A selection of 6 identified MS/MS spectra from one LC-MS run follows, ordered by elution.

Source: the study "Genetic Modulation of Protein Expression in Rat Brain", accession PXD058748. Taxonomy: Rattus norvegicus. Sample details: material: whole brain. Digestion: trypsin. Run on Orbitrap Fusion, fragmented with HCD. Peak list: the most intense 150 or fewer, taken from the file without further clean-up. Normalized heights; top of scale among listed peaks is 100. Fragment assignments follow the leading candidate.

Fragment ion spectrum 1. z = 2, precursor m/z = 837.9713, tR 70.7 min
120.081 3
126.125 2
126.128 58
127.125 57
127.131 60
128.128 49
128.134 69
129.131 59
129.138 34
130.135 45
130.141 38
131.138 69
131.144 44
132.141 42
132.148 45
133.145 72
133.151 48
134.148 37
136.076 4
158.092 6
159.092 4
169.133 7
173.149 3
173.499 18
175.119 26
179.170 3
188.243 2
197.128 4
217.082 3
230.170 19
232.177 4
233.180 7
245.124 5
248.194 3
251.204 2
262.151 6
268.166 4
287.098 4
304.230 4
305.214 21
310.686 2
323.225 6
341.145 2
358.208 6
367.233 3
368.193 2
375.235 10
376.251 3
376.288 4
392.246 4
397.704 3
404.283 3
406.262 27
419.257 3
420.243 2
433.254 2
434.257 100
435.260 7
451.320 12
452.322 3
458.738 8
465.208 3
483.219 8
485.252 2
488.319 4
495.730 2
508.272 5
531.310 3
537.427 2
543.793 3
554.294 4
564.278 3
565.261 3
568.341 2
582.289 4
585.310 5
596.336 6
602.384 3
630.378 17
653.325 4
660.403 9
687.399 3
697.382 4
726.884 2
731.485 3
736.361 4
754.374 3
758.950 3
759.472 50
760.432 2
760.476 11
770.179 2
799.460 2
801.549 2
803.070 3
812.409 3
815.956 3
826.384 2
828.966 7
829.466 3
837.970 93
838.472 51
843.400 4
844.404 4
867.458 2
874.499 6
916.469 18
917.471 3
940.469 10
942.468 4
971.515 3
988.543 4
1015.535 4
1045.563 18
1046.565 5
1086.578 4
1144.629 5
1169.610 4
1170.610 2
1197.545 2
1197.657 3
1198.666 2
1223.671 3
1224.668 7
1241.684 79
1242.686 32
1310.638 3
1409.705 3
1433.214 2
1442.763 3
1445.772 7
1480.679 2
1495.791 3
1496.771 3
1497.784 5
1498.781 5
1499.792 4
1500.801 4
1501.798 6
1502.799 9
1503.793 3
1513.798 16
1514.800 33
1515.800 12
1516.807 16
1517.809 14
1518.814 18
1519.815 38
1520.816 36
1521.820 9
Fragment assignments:
126.13,tag reporter
126.13,tag reporter
127.13,tag reporter
127.13,tag reporter
128.13,tag reporter
128.13,tag reporter
129.13,tag reporter
129.14,tag reporter
130.14,tag reporter
130.14,tag reporter
131.14,tag reporter
131.14,tag reporter
132.14,tag reporter
132.15,tag reporter
133.15,tag reporter
133.15,tag reporter
134.15,tag reporter
158.09,y1-NH3
169.13,internal-PV-CO
175.12,y1
197.13,internal-PV
245.12,y2-NH3
262.15,y2
287.10,internal-GND
305.21,intact tag
358.21,y3-NH3
368.19,internal-PVGN
375.24,y3
406.26,a1
434.26,b1
435.26,b1 isotope
483.22,internal-PVGND
488.32,y4
531.31,b2
582.29,internal-PVGNDV
602.38,a3
630.38,b3
660.40,y6
687.40,b4
759.47,y7
760.48,y7 isotope
828.97,prec-H2O++
829.47,prec-H2O++ isotope
837.97,prec++
838.47,prec++ isotope
874.50,y8
916.47,b6
917.47,b6 isotope
971.52,y9-NH3
988.54,y9
1015.54,b7
1045.56,y10
1046.57,y10 isotope
1086.58,b8
1144.63,y11
1169.61,b9-H2O
1170.61,b9-H2O isotope
1223.67,y12-H2O
1224.67,y12-NH3
1241.68,y12
1242.69,y12 isotope
Shortlist: {"(+304.21)-EPVGNDVATILSR": "very strong, 99%"}

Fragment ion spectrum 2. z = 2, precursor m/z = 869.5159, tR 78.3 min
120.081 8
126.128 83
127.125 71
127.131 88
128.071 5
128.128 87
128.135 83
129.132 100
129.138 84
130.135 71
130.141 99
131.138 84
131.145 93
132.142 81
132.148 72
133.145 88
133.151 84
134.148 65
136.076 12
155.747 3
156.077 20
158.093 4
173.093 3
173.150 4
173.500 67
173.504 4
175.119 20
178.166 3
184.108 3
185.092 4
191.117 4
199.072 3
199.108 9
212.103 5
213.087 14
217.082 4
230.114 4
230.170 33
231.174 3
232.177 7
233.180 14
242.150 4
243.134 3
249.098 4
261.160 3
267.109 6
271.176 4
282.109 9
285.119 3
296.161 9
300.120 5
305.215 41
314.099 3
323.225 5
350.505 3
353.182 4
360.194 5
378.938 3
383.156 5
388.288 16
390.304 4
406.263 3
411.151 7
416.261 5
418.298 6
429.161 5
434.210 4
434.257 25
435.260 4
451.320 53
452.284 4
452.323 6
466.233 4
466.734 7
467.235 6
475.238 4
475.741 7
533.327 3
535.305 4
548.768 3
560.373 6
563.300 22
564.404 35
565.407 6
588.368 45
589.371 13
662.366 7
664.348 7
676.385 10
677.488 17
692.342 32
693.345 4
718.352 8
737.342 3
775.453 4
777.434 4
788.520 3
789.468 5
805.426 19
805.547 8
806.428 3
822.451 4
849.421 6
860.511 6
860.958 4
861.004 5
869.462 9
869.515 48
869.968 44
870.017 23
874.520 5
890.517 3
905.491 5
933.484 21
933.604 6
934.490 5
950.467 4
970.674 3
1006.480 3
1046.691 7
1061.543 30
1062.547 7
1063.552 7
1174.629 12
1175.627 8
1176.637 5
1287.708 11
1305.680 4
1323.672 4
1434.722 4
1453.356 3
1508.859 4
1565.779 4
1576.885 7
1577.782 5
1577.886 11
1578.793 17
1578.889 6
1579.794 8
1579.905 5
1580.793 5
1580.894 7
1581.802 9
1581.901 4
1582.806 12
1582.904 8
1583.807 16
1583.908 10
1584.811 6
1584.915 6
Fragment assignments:
126.13,tag reporter
127.13,tag reporter
127.13,tag reporter
128.13,tag reporter
128.14,tag reporter
129.13,tag reporter
129.14,tag reporter
130.14,tag reporter
130.14,tag reporter
131.14,tag reporter
131.15,tag reporter
132.14,tag reporter
132.15,tag reporter
133.15,tag reporter
133.15,tag reporter
134.15,tag reporter
305.22,intact tag
406.26,a1
434.26,b1
435.26,b1 isotope
451.32,y1
452.32,y1 isotope
535.31,a2
563.30,b2
564.40,y2
565.41,y2 isotope
588.37,y7++
664.35,a3
677.49,y3
692.34,b3
693.35,b3 isotope
777.43,a4
788.52,y4-NH3
805.43,b4
805.55,y4
806.43,b4 isotope
860.51,prec-H2O++
869.52,prec++
870.02,prec++ isotope
905.49,a5
933.48,b5
933.60,y5
934.49,b5 isotope
1046.69,y6
1061.54,b6
1062.55,b6 isotope
1063.55,b6 2nd isotope
1174.63,b7
1175.63,b7 isotope
1176.64,b7 2nd isotope
1287.71,b8
Shortlist: {"(+304.21)-EEELQQILK(+304.21)": "very strong, 99%"}

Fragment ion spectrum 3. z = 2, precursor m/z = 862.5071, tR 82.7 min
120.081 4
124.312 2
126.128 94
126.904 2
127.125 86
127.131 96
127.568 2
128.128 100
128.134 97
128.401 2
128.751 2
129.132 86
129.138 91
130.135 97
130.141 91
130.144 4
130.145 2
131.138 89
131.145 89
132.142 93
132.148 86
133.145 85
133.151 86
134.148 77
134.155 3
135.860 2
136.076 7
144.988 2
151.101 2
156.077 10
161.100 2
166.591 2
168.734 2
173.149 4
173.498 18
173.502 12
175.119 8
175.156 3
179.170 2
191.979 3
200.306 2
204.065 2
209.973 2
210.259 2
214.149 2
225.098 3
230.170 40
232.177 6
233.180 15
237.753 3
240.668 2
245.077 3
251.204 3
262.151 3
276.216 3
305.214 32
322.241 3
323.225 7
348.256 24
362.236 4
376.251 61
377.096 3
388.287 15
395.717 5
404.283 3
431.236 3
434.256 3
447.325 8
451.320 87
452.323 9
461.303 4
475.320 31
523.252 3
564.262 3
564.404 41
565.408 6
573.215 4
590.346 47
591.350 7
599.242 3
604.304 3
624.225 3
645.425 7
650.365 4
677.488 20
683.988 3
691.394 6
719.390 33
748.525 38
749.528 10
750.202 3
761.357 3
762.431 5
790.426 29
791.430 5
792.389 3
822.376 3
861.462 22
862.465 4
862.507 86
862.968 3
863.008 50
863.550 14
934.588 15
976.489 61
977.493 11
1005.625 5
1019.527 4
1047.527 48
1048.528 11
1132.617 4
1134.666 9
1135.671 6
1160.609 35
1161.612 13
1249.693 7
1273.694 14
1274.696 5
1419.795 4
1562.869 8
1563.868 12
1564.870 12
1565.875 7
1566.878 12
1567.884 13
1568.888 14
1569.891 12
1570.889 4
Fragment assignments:
126.13,tag reporter
127.13,tag reporter
127.13,tag reporter
128.13,tag reporter
128.13,tag reporter
129.13,tag reporter
129.14,tag reporter
130.14,tag reporter
130.14,tag reporter
130.14,tag reporter
130.15,tag reporter
131.14,tag reporter
131.15,tag reporter
132.14,tag reporter
132.15,tag reporter
133.15,tag reporter
133.15,tag reporter
134.15,tag reporter
134.16,tag reporter
245.08,internal-DE
305.21,intact tag
348.26,a1
376.25,b1
447.33,a2
451.32,y1
452.32,y1 isotope
475.32,b2
564.40,y2
565.41,y2 isotope
590.35,b3
591.35,b3 isotope
677.49,y3
691.39,a4
719.39,b4
748.53,y4
749.53,y4 isotope
762.43,a5
790.43,b5
791.43,b5 isotope
862.51,prec++
863.01,prec++ isotope
934.59,y6
976.49,b7
977.49,b7 isotope
1005.63,y7
1019.53,a8
1047.53,b8
1048.53,b8 isotope
1132.62,a9
1134.67,y8
1135.67,y8 isotope
1160.61,b9
1161.61,b9 isotope
1249.69,y9
1273.69,b10
1274.70,b10 isotope
Shortlist: {"(+304.21)-AVDEAADALLK(+304.21)": "very strong, 99%"}

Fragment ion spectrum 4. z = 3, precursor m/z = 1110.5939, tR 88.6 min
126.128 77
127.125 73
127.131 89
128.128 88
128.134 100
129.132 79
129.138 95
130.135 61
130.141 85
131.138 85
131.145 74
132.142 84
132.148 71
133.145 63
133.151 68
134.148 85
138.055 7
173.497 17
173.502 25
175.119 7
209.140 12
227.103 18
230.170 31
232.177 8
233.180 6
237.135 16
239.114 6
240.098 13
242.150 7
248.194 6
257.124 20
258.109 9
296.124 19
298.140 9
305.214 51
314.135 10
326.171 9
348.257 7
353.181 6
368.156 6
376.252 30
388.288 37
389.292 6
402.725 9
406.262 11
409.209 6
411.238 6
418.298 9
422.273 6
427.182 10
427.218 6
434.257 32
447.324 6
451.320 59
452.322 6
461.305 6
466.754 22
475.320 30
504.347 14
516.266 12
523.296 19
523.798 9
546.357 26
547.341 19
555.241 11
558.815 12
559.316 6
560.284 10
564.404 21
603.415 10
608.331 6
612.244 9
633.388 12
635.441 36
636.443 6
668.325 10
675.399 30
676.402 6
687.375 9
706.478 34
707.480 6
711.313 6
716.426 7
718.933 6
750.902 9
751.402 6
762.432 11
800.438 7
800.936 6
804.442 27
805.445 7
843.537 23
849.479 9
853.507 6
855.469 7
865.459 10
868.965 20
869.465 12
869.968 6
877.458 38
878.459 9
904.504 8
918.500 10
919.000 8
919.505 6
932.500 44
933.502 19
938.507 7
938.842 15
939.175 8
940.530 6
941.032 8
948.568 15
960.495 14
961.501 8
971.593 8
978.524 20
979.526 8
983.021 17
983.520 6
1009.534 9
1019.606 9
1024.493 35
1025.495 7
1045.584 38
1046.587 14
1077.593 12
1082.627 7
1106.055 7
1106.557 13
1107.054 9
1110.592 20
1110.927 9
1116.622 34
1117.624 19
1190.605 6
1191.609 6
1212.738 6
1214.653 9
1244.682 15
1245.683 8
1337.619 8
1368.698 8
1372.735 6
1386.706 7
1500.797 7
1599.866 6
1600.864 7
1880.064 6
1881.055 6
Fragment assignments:
126.13,tag reporter
127.13,tag reporter
127.13,tag reporter
128.13,tag reporter
128.13,tag reporter
129.13,tag reporter
129.14,tag reporter
130.14,tag reporter
130.14,tag reporter
131.14,tag reporter
131.15,tag reporter
132.14,tag reporter
132.15,tag reporter
133.15,tag reporter
133.15,tag reporter
134.15,tag reporter
296.12,internal-PES-H2O
298.14,internal-PEA
305.21,intact tag
314.14,internal-PES
348.26,a1
376.25,b1
422.27,y5++
427.18,internal-PEAE
427.22,internal-PESL
447.32,a2
451.32,y1
452.32,y1 isotope
475.32,b2
546.36,b3
555.24,internal-PEAEQ
564.40,y2
633.39,b4
635.44,y3
636.44,y3 isotope
668.33,internal-PEAEQL
706.48,y4
707.48,y4 isotope
718.93,y10-NH3++
762.43,b5
843.54,y5
877.46,b6
878.46,b6 isotope
940.53,y14++
941.03,y14++ isotope
960.50,b7-CH4SO
961.50,b7-CH4SO isotope
971.59,y6
1024.49,b7
1025.50,b7 isotope
1082.63,y7-NH3
1110.59,prec+++
1110.93,prec+++ isotope
1212.74,y8
1337.62,b10
1386.71,b11-CH4SO
1880.06,y14
1881.06,y14 isotope
Shortlist: {"(+304.21)-AVASEDM(+15.99)PESLPEAEQLLQQHAAIK(+304.21)": "very strong, 99%"}

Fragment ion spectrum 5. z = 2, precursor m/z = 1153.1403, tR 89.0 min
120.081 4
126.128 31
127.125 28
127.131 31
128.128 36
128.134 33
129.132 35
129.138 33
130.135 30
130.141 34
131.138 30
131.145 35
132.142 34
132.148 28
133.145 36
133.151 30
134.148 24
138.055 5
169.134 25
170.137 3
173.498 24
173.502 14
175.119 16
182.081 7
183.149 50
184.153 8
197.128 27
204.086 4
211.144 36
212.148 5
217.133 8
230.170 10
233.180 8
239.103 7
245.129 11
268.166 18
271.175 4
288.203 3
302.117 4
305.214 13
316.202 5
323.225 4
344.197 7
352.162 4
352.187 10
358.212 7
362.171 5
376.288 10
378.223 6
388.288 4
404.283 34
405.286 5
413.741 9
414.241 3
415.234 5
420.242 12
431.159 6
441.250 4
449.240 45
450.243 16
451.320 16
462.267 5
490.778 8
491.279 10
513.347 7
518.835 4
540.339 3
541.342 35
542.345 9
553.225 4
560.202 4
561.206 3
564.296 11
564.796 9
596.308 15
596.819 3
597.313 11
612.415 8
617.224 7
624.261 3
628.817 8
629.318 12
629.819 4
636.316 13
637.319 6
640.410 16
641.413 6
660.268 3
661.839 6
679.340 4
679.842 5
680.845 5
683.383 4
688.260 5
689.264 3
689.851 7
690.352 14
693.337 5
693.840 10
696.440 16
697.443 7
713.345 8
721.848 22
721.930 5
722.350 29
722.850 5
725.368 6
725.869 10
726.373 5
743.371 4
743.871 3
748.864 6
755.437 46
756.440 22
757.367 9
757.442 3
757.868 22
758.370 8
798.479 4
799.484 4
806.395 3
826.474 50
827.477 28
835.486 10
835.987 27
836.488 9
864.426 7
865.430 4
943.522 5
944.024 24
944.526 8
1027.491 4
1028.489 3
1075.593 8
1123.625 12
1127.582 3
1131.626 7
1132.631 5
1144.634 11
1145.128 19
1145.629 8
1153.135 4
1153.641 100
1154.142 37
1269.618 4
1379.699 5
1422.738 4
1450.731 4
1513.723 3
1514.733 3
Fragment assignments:
126.13,tag reporter
127.13,tag reporter
127.13,tag reporter
128.13,tag reporter
128.13,tag reporter
129.13,tag reporter
129.14,tag reporter
130.14,tag reporter
130.14,tag reporter
131.14,tag reporter
131.15,tag reporter
132.14,tag reporter
132.15,tag reporter
133.15,tag reporter
133.15,tag reporter
134.15,tag reporter
175.12,y1
271.18,y2-NH3
288.20,y2
305.21,intact tag
420.24,b1
518.84,y9++
636.32,b3
637.32,b3 isotope
696.44,y6
697.44,y6 isotope
826.47,y14-H2O++
835.49,y14++
864.43,b5
865.43,b5 isotope
943.52,y16++
1027.49,b6
1028.49,b6 isotope
1144.63,prec-NH3++
1145.13,prec-NH3++ isotope
1145.63,prec-NH3++ 2nd isotope
1153.14,prec++
1269.62,b8
Shortlist: {"(+304.21)-DTDVEYLEIARPPLTLR": "strong, 90%"}

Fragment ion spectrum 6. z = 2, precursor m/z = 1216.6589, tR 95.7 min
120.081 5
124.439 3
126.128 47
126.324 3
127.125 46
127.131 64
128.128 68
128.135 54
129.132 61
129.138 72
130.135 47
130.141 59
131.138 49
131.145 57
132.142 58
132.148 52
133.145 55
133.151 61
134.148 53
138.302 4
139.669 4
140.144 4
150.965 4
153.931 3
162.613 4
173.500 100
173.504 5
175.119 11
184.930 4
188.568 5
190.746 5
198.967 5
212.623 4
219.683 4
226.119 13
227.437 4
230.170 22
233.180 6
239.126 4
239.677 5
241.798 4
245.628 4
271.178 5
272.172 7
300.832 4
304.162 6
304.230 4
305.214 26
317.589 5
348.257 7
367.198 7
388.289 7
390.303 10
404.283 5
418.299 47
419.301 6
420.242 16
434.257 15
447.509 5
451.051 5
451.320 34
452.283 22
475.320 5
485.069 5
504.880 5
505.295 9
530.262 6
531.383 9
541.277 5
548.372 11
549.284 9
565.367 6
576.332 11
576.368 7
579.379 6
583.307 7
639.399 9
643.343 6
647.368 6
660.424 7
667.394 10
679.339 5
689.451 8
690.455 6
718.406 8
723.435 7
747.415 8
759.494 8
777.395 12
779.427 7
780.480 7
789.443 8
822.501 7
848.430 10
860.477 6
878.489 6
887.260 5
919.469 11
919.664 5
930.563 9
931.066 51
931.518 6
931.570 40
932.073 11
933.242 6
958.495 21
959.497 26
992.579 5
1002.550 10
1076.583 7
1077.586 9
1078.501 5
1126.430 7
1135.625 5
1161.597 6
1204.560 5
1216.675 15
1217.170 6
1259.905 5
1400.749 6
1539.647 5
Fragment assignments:
126.13,tag reporter
127.13,tag reporter
127.13,tag reporter
128.13,tag reporter
128.14,tag reporter
129.13,tag reporter
129.14,tag reporter
130.14,tag reporter
130.14,tag reporter
131.14,tag reporter
131.15,tag reporter
132.14,tag reporter
132.15,tag reporter
133.15,tag reporter
133.15,tag reporter
134.15,tag reporter
305.21,intact tag
434.26,b1
451.32,y1
549.28,b2
667.39,y3
777.40,b4
780.48,y4
848.43,b5
919.47,b6
1161.60,b8
1400.75,y9
Shortlist: {"(+304.21)-EDIDAAIETYNLLSEK(+304.21)": "strong, 90%"}